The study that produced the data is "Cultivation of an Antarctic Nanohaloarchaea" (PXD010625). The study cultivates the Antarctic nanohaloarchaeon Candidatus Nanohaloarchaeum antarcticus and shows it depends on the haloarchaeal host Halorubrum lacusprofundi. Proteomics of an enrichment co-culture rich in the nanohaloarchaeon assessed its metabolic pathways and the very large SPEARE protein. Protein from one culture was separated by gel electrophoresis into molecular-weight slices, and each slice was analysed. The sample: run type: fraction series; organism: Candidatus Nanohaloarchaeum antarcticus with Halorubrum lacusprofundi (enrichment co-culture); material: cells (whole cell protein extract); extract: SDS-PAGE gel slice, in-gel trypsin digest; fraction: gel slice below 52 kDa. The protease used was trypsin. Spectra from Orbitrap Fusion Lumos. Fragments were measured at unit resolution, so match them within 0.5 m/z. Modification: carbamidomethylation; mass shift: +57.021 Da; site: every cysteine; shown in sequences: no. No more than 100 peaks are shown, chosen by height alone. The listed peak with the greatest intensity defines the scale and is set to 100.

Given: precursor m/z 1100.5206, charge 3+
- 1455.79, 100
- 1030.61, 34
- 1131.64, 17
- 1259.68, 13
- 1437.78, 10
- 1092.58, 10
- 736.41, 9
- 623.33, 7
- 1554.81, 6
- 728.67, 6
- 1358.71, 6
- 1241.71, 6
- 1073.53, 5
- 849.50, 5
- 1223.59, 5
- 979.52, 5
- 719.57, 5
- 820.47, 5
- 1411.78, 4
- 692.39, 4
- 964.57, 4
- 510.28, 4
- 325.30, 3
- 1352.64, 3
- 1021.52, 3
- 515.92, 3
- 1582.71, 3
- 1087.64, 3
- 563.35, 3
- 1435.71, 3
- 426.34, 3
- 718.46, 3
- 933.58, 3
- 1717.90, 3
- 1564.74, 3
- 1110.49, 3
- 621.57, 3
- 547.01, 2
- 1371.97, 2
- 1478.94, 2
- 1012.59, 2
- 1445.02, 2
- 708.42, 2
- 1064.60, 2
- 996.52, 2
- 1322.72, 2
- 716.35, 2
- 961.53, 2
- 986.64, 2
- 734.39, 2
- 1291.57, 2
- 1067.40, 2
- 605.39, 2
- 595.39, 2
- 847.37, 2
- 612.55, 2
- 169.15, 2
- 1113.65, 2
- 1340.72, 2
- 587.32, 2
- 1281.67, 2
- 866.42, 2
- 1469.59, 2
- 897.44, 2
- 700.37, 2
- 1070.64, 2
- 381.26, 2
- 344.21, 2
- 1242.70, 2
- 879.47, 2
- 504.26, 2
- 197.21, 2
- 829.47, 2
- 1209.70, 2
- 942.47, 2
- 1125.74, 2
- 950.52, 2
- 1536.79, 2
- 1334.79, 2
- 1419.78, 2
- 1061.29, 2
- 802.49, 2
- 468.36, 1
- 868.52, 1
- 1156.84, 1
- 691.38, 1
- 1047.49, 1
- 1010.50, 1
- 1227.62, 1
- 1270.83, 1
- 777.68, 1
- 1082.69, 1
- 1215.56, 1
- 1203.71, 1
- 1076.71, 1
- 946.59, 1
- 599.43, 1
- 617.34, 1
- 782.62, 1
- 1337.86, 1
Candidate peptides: {"ICGYEIIDGAMETEYVPVQTPLQETTGER": "high"}
Theoretical neutral mass: 3298.5374 Da | Bond coverage: 18 of 28 | Order not shown by the fragments: I1-E5, T13-E14, Y15-V16, T25-R29
Ions assigned: y(5) at 563.35 | y(6) +E at 692.39 | y(7) +Q at 820.47 | y(8) +L at 933.58 | y(9) +P at 1030.61 | y(9)^2+ at 515.92 | y(10) +T at 1131.64 | y(11) +Q at 1259.68 | y(12) +V at 1358.71 | y(13) +P at 1455.79 | y(13)^2+ at 728.67 | y(15) +YV at 1717.90 | b(5) at 623.33 | b(6) +I at 736.41 | b(7) +I at 849.50 | b(8) +D at 964.57 | b(9) +G at 1021.52 | b(10) +A at 1092.58 | b(11) +M at 1223.59 | b(12) +E at 1352.64 | b(14) +TE at 1582.71 | y(11)-18 at 1241.71 | y(13)-18 at 1437.78 | b(6)-18 at 718.46 | b(13)-18 at 1435.71 | b(14)-18 at 1564.74 | a(6) at 708.42 | a(10) at 1064.60 | y(11)-18 isotope at 1242.70